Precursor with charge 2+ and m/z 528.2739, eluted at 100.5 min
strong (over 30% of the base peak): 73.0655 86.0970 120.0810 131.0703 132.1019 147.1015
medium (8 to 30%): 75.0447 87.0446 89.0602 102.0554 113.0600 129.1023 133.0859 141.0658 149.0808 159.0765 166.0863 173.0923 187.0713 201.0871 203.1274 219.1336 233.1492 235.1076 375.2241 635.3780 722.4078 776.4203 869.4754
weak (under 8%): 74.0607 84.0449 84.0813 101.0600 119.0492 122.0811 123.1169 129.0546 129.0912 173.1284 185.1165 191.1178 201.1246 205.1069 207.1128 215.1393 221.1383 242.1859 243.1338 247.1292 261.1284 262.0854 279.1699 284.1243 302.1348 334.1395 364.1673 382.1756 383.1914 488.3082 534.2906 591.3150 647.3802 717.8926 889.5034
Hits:
1. GEFSFLKDL, probability 99%
Modifications: none
Molecular formula: C50H74N10O15
Monoisotopic mass: 1054.5335 Da
Explained intensity: 48%
Neutral mass: 1054.533 Da
Residues the ladder does not order: G1-E2
Identified fragments:
84.04: E-H2O immonium
84.08: K-NH3 immonium
86.10: L/I immonium
102.06: E immonium
120.08: F immonium
132.10: y1
159.08: a2
187.07: b2
207.11: FS-CO internal
235.11: FS internal
242.19: LK internal
247.13: y2
334.14: b3
364.17: FSF-H2O internal
375.22: y3
382.18: FSF internal
488.31: y4
635.38: y5
722.41: y6
869.48: y7

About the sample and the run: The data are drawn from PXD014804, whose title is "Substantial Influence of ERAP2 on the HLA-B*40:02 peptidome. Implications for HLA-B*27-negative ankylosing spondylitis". Sample species: Homo sapiens. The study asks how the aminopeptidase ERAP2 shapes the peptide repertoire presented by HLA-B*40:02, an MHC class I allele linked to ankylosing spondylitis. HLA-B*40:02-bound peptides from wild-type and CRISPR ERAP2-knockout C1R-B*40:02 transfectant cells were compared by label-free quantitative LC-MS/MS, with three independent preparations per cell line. Recorded for this sample: strain: HMy2.C1R transfected with HLA-B*40:02; material: B lymphoblastoid cells; extract: HLA class I-bound peptides (W6/32 immunoaffinity, acid elution). Data were acquired on peptides that had not been treated with a protease. How were the spectra acquired? On Q Exactive, using HCD.